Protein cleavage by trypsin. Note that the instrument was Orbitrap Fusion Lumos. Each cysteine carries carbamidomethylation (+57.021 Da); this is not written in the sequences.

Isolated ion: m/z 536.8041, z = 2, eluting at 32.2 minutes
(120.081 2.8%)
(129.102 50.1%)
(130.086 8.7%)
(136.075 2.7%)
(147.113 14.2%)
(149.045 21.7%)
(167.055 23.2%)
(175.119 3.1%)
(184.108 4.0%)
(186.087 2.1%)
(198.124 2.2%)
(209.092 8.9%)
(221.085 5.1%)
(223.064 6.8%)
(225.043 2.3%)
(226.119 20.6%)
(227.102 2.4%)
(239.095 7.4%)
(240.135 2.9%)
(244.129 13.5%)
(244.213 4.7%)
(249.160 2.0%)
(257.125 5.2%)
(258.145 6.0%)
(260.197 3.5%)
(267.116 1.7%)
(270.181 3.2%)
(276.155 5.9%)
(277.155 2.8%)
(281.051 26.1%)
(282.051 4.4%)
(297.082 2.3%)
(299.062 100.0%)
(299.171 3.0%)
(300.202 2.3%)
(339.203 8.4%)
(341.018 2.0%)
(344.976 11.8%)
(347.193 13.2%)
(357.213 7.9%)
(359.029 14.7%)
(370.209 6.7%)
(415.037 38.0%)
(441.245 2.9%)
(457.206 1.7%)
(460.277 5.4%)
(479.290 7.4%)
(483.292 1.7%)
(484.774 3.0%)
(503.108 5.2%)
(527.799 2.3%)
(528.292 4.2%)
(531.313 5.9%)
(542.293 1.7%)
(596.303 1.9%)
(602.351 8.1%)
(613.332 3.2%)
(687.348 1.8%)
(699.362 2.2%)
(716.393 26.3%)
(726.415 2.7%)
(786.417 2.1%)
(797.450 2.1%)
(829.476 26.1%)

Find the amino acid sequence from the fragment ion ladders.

Precursor (2+) at m/z 536.8041: neutral mass 1071.594 Da.

Take water plus a proton (19.018) as the start and read the y series from the C-terminus:
y1 147.113: +128.095 = K
y2 276.155: +129.042 = E
y3 347.193: +71.038 = A
y4 460.277: +113.084 = L/I
y5 531.313: +71.036 = A
y6 602.351: +71.038 = A
y7 716.393: +114.042 = N
y8 829.476: +113.083 = L/I
Difference between MH+ and the last y ion: 243.12 = tentatively D + K, or R + S, order unknown

b series, read from the N-terminus, beginning at a proton (1.007):
b2 244.129: +243.122 = tentatively D + K, or R + S, order unknown
b3 357.213: +113.084 = L/I
b5 542.293: +185.080 = tentatively A + N, or G + Q, order unknown
b6 613.332: +71.039 = A
b7 726.415: +113.083 = L/I
b8 797.450: +71.035 = A
Gap between the last b ion and the whole peptide (MH+, less water): 257.14 = tentatively E + K, or R + T, order unknown

That gives <243.122>LNAALAEK; these steps do not settle the rest. Read L as L or I.

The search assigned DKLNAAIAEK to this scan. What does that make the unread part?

DK weighs 243.122, for the gap of 243.122.
Its calculated mass is 1071.592 Da, and the precursor gives 1071.594.

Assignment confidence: very strong, 99%
Ions assigned:
m/z 129.102: y1-18
m/z 130.086: y1-17
m/z 147.113: y1
m/z 226.119: b2-18
m/z 227.102: b2-17
m/z 244.129: b2
m/z 257.125: internal NAA
m/z 258.145: y2-18
m/z 276.155: y2
m/z 299.171: internal LNA
m/z 339.203: b3-18
m/z 347.193: y3
m/z 357.213: b3
m/z 370.209: internal LNAA
m/z 460.277: y4
m/z 479.290: y9(2+)
m/z 527.799: precursor-18(2+)
m/z 528.292: precursor-17(2+)
m/z 531.313: y5
m/z 542.293: b5
m/z 596.303: b6-17
m/z 602.351: y6
m/z 613.332: b6
m/z 699.362: y7-17
m/z 716.393: y7
m/z 726.415: b7
m/z 797.450: b8
m/z 829.476: y8